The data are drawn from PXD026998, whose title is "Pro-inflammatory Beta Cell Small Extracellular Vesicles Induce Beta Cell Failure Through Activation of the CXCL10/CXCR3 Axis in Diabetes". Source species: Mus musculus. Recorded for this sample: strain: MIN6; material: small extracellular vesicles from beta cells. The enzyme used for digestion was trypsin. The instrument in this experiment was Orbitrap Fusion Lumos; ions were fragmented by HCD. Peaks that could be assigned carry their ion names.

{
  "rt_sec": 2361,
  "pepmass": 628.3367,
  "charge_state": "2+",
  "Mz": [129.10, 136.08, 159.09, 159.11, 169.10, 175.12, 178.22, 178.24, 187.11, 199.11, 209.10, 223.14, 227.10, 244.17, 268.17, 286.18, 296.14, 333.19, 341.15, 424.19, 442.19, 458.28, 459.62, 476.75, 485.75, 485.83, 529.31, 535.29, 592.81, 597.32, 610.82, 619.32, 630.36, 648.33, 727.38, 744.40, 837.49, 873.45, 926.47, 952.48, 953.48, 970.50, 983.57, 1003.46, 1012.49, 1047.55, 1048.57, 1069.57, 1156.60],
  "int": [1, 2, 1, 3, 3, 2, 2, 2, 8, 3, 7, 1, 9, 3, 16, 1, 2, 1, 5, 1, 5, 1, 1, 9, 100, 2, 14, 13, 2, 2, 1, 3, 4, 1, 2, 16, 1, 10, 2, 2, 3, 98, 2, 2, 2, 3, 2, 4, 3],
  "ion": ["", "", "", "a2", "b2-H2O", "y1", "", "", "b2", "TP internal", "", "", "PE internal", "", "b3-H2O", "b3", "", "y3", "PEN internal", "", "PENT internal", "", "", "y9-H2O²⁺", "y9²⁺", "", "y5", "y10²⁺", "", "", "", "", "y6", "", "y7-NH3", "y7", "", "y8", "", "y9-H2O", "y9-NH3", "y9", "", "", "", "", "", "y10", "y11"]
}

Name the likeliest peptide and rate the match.
VSVPENTPVGTR
ID confidence: almost certain

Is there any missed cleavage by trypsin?
No, none.